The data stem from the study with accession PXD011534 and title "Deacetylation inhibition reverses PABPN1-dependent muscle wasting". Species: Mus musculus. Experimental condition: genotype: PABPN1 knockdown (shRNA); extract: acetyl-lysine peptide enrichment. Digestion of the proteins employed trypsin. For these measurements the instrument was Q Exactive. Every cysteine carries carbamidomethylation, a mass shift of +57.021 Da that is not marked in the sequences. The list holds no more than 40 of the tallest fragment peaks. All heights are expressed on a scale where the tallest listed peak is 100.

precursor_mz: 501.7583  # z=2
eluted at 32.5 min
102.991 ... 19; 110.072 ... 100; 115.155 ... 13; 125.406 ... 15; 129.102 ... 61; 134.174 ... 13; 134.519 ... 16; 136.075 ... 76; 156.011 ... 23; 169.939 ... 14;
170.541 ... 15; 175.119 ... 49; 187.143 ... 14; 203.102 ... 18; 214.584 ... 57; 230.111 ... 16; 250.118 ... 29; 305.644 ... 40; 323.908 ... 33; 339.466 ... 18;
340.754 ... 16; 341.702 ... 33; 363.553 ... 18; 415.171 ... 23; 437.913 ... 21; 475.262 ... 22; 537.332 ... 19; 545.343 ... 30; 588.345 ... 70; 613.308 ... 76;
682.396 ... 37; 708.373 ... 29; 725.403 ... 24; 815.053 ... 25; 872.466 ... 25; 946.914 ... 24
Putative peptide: NYHIEK(carb)R
Confidence: 90%
Elemental formula: C43H67N15O13
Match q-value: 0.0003
Protein: Titin (Ttn, A2ASS6)
Position in protein: 28100-28106
Taxon: Mus musculus
Neutral mass: 1001.502 Da
Order not shown by the fragments: N1-Y2, E5-K6
Assignments:
110.072  imm H
136.075  imm Y
175.119  y1
250.118  a2
415.171  b3
475.262  y3
588.345  y4
708.373  y5-NH3
725.403  y5